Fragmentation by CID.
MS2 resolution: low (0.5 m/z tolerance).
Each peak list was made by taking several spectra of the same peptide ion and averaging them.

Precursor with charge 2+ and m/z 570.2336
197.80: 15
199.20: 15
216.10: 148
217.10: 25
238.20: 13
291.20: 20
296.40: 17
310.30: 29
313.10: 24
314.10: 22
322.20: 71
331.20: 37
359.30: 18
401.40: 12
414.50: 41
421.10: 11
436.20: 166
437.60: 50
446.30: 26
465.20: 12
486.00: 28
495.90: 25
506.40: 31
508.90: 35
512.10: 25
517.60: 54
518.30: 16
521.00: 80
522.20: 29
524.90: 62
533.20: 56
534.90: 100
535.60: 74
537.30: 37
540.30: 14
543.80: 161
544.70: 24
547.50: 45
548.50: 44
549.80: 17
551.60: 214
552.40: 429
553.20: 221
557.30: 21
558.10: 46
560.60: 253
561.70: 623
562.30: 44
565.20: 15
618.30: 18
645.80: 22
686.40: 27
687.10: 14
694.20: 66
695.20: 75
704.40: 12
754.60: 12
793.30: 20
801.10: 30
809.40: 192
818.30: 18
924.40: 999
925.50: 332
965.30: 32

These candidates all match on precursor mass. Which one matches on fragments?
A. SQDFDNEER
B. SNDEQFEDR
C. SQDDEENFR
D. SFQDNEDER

Answer: C (SQDDEENFR). Per candidate, the matched b and y ions number 6 for A, 3 for B, 12 for C and 3 for D.

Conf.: 0.99
Peak identities: y7 (924.40), precursor-H2O++ (561.70), y7 isotope (925.50), y6 (809.40), y3 (436.20), b2 (216.10), y2 (322.20), b5-NH3 (558.10), b3 (331.20), b8 (965.30), b4 (446.30), b3-H2O (313.10), b5-H2O (557.30), b7 (818.30)